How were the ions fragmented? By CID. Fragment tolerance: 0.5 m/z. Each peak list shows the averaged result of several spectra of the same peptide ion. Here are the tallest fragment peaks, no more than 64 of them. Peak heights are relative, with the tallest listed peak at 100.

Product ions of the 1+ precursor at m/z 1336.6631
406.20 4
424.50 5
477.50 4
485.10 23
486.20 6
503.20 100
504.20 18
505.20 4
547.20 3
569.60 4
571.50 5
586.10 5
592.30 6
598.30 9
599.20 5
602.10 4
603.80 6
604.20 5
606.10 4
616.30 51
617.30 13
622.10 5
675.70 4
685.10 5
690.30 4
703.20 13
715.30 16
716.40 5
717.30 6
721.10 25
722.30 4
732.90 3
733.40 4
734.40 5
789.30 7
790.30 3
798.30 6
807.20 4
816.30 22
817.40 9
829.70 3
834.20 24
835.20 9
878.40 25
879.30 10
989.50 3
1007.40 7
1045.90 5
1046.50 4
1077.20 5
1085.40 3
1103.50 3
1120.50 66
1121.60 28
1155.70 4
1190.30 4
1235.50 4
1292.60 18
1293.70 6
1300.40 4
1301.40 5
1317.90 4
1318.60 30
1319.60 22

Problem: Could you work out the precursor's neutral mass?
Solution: First m/z − 1.00728, then × 1: 1335.656 Da.

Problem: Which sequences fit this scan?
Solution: {"TDLEYVLPDGSK": 0.99}

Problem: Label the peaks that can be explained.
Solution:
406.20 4 ?
424.50 5 ?
477.50 4 ?
485.10 23 y5-18
486.20 6 y5-18 iso1
503.20 100 y5
504.20 18 y5 iso1
505.20 4 ?
547.20 3 ?
569.60 4 ?
571.50 5 ?
586.10 5 ?
592.30 6 ?
598.30 9 y6-18
599.20 5 ?
602.10 4 ?
603.80 6 ?
604.20 5 ?
606.10 4 ?
616.30 51 y6
617.30 13 y6 iso1
622.10 5 ?
675.70 4 ?
685.10 5 ?
690.30 4 ?
703.20 13 b6-18
715.30 16 y7
716.40 5 y7 iso1
717.30 6 ?
721.10 25 ?
722.30 4 ?
732.90 3 ?
733.40 4 ?
734.40 5 ?
789.30 7 ?
790.30 3 ?
798.30 6 ?
807.20 4 ?
816.30 22 b7-18
817.40 9 b7-18 iso1
829.70 3 ?
834.20 24 b7
835.20 9 b7 iso1
878.40 25 y8
879.30 10 y8 iso1
989.50 3 ?
1007.40 7 ?
1045.90 5 ?
1046.50 4 ?
1077.20 5 ?
1085.40 3 b10-18
1103.50 3 ?
1120.50 66 y10
1121.60 28 y10 iso1
1155.70 4 ?
1190.30 4 ?
1235.50 4 ?
1292.60 18 ?
1293.70 6 ?
1300.40 4 ?
1301.40 5 ?
1317.90 4 ?
1318.60 30 precursor-18
1319.60 22 ?

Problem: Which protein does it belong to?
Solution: Mannonate dehydratase (uxuA, P24215), residues 113 to 124.